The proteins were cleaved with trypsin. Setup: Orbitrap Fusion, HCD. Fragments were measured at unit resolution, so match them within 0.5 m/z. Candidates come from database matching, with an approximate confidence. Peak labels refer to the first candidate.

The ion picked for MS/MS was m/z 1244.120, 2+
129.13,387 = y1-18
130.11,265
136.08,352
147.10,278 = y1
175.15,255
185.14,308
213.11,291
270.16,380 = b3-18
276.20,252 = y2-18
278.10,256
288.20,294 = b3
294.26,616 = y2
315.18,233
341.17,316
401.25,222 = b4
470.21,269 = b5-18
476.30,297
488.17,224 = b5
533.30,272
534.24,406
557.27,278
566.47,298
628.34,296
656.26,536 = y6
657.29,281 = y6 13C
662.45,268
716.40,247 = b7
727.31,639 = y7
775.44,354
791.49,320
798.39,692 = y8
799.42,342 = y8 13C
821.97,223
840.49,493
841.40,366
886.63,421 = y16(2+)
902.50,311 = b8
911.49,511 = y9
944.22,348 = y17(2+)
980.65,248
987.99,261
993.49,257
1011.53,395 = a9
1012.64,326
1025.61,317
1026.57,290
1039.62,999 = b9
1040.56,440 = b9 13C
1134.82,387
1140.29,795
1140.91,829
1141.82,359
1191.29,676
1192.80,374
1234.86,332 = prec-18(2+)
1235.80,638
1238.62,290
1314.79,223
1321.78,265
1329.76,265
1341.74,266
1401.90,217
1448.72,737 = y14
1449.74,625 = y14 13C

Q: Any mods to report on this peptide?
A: None.

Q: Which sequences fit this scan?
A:
  STVLSLDWHPNNVLLAAGSCDFK - 0.99

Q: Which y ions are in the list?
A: y1, y2, y6, y7, y8, y9, y14, y16 and y17.

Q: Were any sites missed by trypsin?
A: It has none.

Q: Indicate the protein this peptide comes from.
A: Actin-related protein 2/3 complex subunit 1A (Arpc1a, Q9R0Q6), residues 143 to 165; the same sequence is also encoded elsewhere (other genes: 2).